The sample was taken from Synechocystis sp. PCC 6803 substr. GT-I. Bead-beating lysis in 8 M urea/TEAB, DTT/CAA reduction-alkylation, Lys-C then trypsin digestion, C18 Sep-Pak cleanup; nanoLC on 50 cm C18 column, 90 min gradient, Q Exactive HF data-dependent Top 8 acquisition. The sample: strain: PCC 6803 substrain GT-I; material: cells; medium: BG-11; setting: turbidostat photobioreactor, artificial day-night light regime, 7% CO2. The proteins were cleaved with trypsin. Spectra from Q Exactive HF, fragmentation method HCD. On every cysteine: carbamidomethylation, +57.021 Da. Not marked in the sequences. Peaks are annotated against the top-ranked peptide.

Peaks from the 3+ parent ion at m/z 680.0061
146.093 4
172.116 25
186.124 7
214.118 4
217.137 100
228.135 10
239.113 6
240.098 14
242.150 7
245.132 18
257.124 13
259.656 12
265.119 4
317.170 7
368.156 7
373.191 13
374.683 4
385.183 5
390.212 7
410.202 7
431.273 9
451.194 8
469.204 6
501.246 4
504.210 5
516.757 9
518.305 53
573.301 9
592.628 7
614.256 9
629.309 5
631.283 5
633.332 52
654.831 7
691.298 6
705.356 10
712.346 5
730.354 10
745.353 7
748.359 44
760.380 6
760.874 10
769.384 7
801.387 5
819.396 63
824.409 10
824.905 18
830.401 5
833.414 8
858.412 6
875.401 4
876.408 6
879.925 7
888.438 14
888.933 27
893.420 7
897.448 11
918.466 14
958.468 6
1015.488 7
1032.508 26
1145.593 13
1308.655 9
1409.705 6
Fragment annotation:
internal NV-CO: 186.124
internal NV: 214.118
a2: 217.137
internal LN: 228.135
internal IQ: 242.150
b2: 245.132
internal QQ: 257.124
y5²⁺: 259.656
internal TY: 265.119
y6²⁺: 317.170
b3: 373.191
y7²⁺: 374.683
internal QQQ: 385.183
y8²⁺: 410.202
y4: 431.273
b4: 501.246
y10²⁺: 516.757
y5: 518.305
y11²⁺: 573.301
b5: 629.309
y6: 633.332
y12²⁺: 654.831
y13²⁺: 705.356
b6-H2O: 712.346
b6: 730.354
y7: 748.359
y14-H2O²⁺: 760.380
y14-NH3²⁺: 760.874
y14²⁺: 769.384
y8-H2O: 801.387
y8: 819.396
y15-H2O²⁺: 824.409
y15-NH3²⁺: 824.905
y15²⁺: 833.414
b7-H2O: 875.401
y16-H2O²⁺: 888.438
y16-NH3²⁺: 888.933
b7: 893.420
y16²⁺: 897.448
y9: 918.466
y10-NH3: 1015.488
y10: 1032.508
y11: 1145.593
y12: 1308.655
y13: 1409.705
Top candidate: MIQQQTYLNVADN[Deamidated]SGARK - 0.99
Modified residues: deamidation on N13
Chemical formula: C85H140N26O30S
Calculated mass: 2036.9949 Da
Intensity explained: 83%
Cleavages seen: 13 of 17
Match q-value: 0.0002
Precursor neutral mass: 2036.996 Da
Order not shown by the fragments: M1-I2, G15-K18